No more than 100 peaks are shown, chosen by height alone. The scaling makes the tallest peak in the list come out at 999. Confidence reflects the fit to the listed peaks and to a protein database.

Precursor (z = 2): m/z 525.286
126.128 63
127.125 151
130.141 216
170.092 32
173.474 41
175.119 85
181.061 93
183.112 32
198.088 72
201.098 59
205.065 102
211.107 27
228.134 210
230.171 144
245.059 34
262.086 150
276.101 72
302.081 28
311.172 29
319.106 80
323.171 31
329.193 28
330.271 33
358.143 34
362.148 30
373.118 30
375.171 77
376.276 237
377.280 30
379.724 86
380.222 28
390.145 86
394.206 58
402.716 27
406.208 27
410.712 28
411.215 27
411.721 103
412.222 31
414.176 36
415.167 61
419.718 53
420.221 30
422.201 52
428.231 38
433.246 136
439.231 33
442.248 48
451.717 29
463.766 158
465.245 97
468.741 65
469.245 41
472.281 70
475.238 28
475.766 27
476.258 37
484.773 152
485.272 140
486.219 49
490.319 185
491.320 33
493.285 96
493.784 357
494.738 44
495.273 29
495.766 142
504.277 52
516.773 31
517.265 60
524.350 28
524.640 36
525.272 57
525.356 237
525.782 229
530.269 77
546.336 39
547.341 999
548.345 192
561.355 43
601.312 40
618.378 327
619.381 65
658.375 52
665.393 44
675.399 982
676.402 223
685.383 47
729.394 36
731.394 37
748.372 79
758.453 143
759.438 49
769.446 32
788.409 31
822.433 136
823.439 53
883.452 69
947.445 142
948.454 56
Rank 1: INM[Oxidation]GAGNK[TMT6plex], 99%
Modifications: oxidation on M3 and a TMT 6/10/11-plex tag on K8 | Monoisotopic mass: 1048.5538 Da | Explained intensity: 57% | Bonds covered: 7 of 7 | Source protein: Vegetative cell wall protein gp1 (GP1, Q9FPQ6) | Organism: Chlamydomonas reinhardtii | Order taken from the database: none
Fragment ions: 126.128 is tag reporter; 127.125 is tag reporter; 130.141 is tag reporter; 205.065 is int(M[Oxidation]G); 211.107 is b2-17; 228.134 is b2; 230.171 is intact tag; 262.086 is int(NM[Oxidation]); 276.101 is int(M[Oxidation]GA); 311.172 is b3-64; 319.106 is int(NM[Oxidation]G); 358.143 is b3-17; 375.171 is b3; 376.276 is y1; 377.280 is y1 isotope; 379.724 is y6-64^2; 380.222 is y6-64^2 isotope; 390.145 is int(NM[Oxidation]GA); 411.721 is y6^2; 412.222 is y6^2 isotope; 415.167 is b4-17; 439.231 is b5-64; 468.741 is y7^2; 469.245 is y7^2 isotope; 490.319 is y2; 491.320 is y2 isotope; 493.285 is precursor-64^2; 516.773 is precursor-17^2; 547.341 is y3; 548.345 is y3 isotope; 618.378 is y4; 619.381 is y4 isotope; 658.375 is y5-17; 675.399 is y5; 676.402 is y5 isotope; 822.433 is y6; 823.439 is y6 isotope

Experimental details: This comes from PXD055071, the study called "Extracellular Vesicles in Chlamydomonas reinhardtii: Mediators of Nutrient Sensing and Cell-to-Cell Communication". Sample from Chlamydomonas reinhardtii. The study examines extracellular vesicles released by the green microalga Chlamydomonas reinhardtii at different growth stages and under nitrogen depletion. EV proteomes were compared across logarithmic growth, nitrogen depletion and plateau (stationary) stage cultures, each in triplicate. The sample: material: extracellular vesicles from culture medium. The enzyme used for digestion was trypsin. Fragmentation by HCD; spectra measured on Orbitrap Fusion.